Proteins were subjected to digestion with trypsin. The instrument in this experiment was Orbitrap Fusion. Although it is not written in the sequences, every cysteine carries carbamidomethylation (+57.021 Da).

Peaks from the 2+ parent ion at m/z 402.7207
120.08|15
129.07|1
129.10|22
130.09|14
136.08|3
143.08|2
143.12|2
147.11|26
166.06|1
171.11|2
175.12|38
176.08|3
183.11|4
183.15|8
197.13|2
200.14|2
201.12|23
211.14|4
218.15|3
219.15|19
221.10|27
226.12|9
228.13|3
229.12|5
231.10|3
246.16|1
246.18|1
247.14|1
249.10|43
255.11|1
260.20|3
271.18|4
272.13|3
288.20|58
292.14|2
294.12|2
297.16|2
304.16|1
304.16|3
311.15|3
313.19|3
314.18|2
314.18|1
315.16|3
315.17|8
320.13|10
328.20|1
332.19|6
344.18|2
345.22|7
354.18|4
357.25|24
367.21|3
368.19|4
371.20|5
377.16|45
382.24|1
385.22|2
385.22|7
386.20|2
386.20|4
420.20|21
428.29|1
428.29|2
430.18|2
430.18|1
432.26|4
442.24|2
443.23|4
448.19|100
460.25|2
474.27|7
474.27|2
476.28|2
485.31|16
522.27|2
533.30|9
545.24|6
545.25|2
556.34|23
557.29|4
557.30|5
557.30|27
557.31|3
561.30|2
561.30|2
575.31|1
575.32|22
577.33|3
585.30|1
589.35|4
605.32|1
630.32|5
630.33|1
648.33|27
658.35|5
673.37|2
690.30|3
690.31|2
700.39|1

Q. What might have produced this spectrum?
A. [-17.0265]-QHAGAPIK
Chance of being right: 98%
Other candidates: none

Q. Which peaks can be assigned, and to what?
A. 129.07 -> int(AG), 129.10 -> y1-H2O, 130.09 -> y1-NH3, 147.11 -> y1, 183.15 -> int(PI-CO), 211.14 -> int(PI), 221.10 -> a2, 226.12 -> int(GAP), 249.10 -> b2, 260.20 -> y2, 292.14 -> a3, 297.16 -> int(AGAP), 320.13 -> b3, 357.25 -> y3, 377.16 -> b4, 420.20 -> a5, 428.29 -> y4, 430.18 -> b5-H2O, 448.19 -> b5, 485.31 -> y5, 545.25 -> b6, 556.34 -> y6

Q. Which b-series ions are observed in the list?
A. b2, b3, b4, b5 and b6.

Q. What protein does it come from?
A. Large ribosomal subunit protein uL3 (rplC, A0A0V8RY32), residues 6 to 13.